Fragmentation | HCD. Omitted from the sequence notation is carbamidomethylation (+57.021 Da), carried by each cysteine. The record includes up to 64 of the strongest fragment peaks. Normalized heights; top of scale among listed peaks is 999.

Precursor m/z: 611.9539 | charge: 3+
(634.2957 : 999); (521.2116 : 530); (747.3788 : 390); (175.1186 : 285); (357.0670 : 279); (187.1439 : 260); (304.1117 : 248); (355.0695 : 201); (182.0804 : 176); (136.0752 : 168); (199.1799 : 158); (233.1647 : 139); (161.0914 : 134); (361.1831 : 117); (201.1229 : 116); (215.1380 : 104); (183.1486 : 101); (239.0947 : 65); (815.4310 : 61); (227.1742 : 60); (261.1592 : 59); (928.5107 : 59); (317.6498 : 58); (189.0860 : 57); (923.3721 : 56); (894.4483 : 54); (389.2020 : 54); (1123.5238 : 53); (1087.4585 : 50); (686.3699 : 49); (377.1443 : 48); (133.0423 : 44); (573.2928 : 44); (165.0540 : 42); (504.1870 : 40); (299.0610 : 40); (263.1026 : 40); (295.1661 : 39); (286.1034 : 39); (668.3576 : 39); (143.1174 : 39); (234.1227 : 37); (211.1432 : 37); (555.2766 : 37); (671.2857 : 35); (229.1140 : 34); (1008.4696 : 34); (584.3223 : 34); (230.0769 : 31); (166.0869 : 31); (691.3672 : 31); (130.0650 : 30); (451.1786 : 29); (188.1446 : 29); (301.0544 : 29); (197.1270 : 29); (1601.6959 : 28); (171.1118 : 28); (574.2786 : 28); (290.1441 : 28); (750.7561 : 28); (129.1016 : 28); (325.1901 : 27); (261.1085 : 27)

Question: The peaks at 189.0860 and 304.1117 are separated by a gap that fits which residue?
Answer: Observed difference: 115.0257. Matching residue: aspartate (D). Residue mass: 115.0269.

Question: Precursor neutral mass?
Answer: 1832.840 Da, obtained as 3 × (m/z − 1.00728).

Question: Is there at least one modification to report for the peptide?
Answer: No reportable modification.

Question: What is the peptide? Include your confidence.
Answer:
1. TSDIFFDNFIICADR (0.99)

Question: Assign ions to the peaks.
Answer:
* 634.30 = y5
* 521.21 = y4
* 747.38 = y6
* 175.12 = y1
* 304.11 = b3
* 199.18 = int(II-CO)
* 233.16 = int(IF-CO)
* 161.09 = a2
* 361.18 = y3
* 227.17 = int(II)
* 261.16 = int(IF)
* 317.65 = y5^2+
* 189.09 = b2
* 923.37 = b8-NH3
* 894.45 = y7
* 1123.52 = y9
* 1087.46 = b9
* 377.14 = int(FDN)
* 133.04 = C(cam) immonium
* 504.19 = y4-NH3
* 263.10 = int(FD)
* 286.10 = b3-H2O
* 230.08 = int(DN)
* 290.14 = y2
* 261.11 = y4^2+

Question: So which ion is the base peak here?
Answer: The signal at m/z 634.2957 corresponds to y5, namely the last 5 residues (ICADR), charge 1+.

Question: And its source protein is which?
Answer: Calnexin (CANX, P27824), residues 430 to 444.

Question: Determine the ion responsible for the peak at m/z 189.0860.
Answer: The ion observed at m/z 189.0860 is b2. It represents the first 2 residues (TS), charge 1+.